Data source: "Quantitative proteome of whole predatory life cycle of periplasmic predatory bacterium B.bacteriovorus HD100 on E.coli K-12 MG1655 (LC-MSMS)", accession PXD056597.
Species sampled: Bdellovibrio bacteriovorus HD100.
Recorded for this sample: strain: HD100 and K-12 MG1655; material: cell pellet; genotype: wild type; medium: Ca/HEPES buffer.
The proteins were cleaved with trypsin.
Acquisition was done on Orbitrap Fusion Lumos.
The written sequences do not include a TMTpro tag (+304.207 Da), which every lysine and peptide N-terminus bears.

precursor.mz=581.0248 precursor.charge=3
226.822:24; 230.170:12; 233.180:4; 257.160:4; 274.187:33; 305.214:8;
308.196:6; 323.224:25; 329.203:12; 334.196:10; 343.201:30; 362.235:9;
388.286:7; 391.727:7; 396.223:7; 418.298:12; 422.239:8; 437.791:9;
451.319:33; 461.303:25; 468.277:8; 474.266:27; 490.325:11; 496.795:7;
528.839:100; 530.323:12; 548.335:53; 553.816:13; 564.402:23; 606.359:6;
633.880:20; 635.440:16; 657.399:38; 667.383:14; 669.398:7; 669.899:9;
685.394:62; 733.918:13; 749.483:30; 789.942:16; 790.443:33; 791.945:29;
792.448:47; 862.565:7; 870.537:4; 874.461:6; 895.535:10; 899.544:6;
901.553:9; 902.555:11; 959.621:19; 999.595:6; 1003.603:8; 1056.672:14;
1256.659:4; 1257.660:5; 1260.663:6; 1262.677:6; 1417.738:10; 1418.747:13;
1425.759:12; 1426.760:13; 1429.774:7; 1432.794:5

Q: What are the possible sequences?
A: GVSHPPINALK (99%)

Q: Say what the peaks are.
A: 305.214 = tag ion; 308.196 = PPI internal; 334.196 = b4-18^2; 343.201 = b4^2; 362.235 = b1; 391.727 = b5^2; 396.223 = PINA internal; 422.239 = PPIN internal; 451.319 = y1; 461.303 = b2; 496.795 = b7^2; 528.839 = y7^2; 530.323 = b3-18; 548.335 = b3; 553.816 = b8^2; 564.402 = y2; 606.359 = PPINAL internal; 635.440 = y3; 657.399 = a4; 667.383 = b4-18; 685.394 = b4; 749.483 = y4; 862.565 = y5; 959.621 = y6; 1056.672 = y7

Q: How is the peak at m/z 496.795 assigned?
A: m/z 496.795 is b7^2: the first 7 residues (GVSHPPI), charge 2+.

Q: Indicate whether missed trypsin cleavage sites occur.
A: No, none.